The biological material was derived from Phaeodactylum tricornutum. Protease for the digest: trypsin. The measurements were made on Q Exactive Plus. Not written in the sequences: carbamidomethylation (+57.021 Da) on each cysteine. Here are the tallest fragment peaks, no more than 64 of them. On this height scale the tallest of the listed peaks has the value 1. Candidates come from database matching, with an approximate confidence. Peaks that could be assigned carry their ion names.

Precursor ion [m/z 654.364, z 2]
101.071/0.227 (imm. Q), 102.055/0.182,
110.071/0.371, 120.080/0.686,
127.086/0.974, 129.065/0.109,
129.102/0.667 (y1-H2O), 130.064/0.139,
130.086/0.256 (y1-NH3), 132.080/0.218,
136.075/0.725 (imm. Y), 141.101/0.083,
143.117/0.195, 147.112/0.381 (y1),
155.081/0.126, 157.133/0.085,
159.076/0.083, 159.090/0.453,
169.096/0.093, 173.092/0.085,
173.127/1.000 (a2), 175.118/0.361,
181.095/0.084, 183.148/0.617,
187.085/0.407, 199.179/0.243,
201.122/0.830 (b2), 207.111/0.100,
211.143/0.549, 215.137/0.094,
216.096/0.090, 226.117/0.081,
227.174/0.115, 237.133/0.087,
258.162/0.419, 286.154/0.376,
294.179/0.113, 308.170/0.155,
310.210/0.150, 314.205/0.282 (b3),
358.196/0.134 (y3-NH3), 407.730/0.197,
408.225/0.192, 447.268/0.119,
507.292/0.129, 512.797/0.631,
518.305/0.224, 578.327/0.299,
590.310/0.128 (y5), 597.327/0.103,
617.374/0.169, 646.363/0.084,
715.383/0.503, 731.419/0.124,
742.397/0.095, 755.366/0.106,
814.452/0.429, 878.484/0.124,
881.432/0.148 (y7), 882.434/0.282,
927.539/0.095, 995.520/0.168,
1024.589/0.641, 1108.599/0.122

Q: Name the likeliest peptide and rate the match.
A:
1. SILLYQTNLDK [0.99]

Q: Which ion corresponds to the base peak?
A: You are looking at a2 at m/z 173.127, which corresponds to the first 2 residues (SI), charge 1+, minus CO.

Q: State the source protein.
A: Proteasome subunit beta (PHATRDRAFT_19341, B7FVS5), residues 24 to 34.

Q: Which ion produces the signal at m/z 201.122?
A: For m/z 201.122, the assignment is b2: the first 2 residues (SI), charge 1+.